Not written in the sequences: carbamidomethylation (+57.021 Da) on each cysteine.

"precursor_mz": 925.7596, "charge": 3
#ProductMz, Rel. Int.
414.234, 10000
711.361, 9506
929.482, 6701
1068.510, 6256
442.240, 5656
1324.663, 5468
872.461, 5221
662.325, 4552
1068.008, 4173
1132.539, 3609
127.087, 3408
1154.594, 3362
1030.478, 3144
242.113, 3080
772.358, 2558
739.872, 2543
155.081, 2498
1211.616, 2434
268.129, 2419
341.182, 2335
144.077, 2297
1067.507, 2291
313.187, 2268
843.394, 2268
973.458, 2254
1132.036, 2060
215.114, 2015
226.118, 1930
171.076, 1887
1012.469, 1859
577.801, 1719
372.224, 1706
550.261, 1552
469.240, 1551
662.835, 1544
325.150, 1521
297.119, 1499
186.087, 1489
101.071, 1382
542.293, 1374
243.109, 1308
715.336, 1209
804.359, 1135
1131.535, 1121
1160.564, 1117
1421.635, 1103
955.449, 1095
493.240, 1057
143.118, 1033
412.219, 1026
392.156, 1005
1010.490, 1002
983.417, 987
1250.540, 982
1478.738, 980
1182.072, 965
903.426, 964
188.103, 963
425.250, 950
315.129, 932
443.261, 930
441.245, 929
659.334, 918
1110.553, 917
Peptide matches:
  QGP(ox)SGASGERGPP(ox)GPM(ox)GPPGLAGPP(ox)GESGR (10%)
  QGP(ox)SGASGERGPP(ox)GPMGP(ox)PGLAGPP(ox)GESGR (10%)
  QGP(ox)SGASGERGPP(ox)GP(ox)MGPPGLAGPP(ox)GESGR (5%)
  QGP(ox)SGASGERGPP(ox)GPMGPP(ox)GLAGPP(ox)GESGR (5%)
  anything else (70%)
The fragments leave the site open.
Neutral mass: 2774.257 Da
Interpreted peaks for the first candidate: y7 715.336, y8 +G 772.358, y9 +A 843.394, y12 +PGL 1110.553, y24^2 1131.535, b2 +QG 186.087, y2-NH3 215.114, b11-NH3 983.417, b14-NH3 1250.540, a1 101.071, y24^2 iso1 1132.036, y24^2 iso2 1132.539

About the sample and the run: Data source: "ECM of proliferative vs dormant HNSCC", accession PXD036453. The study covers Homo sapiens and Mus musculus. Peptides were produced with trypsin as the protease. Acquisition was done on LTQ Orbitrap Velos.